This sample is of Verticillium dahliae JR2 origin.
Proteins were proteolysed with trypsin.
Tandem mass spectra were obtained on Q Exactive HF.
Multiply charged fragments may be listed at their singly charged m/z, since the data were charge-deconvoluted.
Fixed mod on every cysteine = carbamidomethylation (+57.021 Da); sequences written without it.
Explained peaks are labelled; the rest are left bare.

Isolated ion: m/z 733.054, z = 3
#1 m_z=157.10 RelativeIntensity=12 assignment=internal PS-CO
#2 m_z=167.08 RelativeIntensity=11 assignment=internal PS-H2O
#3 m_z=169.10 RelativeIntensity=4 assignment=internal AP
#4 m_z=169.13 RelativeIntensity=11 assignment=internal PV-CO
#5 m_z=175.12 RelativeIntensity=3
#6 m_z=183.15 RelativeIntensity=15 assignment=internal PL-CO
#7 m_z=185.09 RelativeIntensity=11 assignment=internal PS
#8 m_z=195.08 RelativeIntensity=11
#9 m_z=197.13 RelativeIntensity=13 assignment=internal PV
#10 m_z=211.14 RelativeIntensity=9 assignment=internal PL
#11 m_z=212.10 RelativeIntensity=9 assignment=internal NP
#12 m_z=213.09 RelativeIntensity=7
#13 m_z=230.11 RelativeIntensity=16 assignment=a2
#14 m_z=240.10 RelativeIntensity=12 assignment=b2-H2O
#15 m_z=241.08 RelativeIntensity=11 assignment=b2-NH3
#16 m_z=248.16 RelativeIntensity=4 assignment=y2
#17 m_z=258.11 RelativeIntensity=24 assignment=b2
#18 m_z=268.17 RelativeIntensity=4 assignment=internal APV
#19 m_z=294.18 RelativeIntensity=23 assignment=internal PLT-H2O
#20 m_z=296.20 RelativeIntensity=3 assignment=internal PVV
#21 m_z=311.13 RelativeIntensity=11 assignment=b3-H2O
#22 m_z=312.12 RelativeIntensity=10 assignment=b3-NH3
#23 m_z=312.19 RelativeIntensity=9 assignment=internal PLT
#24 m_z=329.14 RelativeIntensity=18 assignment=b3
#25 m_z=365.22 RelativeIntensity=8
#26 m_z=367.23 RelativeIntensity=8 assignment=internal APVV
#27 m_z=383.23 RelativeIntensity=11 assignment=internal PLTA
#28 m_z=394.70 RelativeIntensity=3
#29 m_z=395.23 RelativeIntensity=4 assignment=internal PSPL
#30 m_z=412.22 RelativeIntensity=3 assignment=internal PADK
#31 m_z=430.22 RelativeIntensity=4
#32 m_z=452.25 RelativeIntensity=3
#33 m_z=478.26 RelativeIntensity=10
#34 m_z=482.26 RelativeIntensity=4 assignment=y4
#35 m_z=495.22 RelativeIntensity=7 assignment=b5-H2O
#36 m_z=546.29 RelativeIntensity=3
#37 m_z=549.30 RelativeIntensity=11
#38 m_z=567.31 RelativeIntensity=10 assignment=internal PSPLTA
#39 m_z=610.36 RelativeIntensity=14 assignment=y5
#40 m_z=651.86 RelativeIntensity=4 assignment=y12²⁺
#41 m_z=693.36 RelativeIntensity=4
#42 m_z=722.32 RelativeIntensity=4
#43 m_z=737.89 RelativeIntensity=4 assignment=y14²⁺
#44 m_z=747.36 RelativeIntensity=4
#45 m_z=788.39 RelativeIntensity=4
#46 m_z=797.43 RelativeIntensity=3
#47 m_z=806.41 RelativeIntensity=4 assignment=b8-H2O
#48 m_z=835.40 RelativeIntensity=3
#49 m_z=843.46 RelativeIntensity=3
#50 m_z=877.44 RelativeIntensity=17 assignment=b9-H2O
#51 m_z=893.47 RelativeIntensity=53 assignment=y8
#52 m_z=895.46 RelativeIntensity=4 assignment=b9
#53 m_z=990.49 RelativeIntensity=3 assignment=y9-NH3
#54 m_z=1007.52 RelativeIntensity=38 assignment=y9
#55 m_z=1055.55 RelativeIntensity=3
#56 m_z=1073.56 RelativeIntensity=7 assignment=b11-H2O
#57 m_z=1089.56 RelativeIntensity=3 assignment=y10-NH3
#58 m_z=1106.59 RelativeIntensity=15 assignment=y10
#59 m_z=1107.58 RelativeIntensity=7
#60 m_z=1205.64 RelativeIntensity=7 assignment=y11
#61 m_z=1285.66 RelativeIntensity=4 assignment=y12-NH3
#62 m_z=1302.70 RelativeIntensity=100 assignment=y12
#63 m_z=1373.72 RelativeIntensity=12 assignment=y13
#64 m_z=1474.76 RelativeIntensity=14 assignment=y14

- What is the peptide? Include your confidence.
  QEAPSPLTAPVVNPADKYATK
Probability correct: 0.99

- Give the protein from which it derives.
  NADH:ubiquinone oxidoreductase 30kDa subunit domain-containing protein (BJF96_g9443, A0A2J8D4S2), residues 52 to 72.

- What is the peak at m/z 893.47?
  What appears at m/z 893.47 is y8, namely the last 8 residues (PADKYATK), charge 1+.